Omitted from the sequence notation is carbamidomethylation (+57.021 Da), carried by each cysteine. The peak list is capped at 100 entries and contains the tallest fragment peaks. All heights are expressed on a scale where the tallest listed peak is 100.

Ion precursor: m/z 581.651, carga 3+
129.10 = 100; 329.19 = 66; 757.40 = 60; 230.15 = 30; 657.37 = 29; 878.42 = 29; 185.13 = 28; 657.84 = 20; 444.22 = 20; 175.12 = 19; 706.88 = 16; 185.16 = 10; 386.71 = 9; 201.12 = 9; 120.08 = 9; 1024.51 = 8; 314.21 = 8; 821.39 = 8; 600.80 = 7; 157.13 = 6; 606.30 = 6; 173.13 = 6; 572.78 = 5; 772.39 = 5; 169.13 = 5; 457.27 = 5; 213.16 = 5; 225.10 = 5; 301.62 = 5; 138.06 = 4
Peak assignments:
- y1 +R, 175.12
- y5^2+, 329.19
- y6^2+ +D, 386.71
- y7^2+ +D, 444.22
- y10^2+ +VVD, 600.80
- y13^2+ +TVL, 757.40
- b2 +TK, 230.15
- int TV-CO, 173.13
- int VL-CO, 185.16
- int TV, 201.12
- int VL, 213.16
- int TVL, 314.21
Shortlist:
#1 TKTVLVVDDDPTQRR	almost certain
Modified residues: none
Chemical formula: C73H127N23O26
Calculated monoisotopic mass: 1741.9323 Da
Explained intensity: 46%
Bond coverage: 6 of 14
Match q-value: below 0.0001
Source protein: DNA-binding transcriptional regulator NtrC (tacA, A0A0H3CC96)
Organism: Caulobacter vibrioides
Measured neutral mass: 1741.931 Da
Stretches of unproven order: T1-K2, T3-L5, V6-D8, P11-R14

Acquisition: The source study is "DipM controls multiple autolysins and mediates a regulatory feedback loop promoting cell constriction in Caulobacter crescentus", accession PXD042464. Biological source: Caulobacter vibrioides. Formaldehyde-crosslinked cells grown in M2G with xylose were lysed (French press, Triton X-100), anti-FLAG magnetic bead pull-down, on-bead trypsin digestion, C18 cleanup, LC-MS/MS on Q Exactive Plus. Experimental condition: strain: NA1000 derivative; material: cells; extract: anti-FLAG co-immunoprecipitation after formaldehyde crosslinking. Protein digestion was performed with trypsin. Acquisition: HCD on Q Exactive Plus.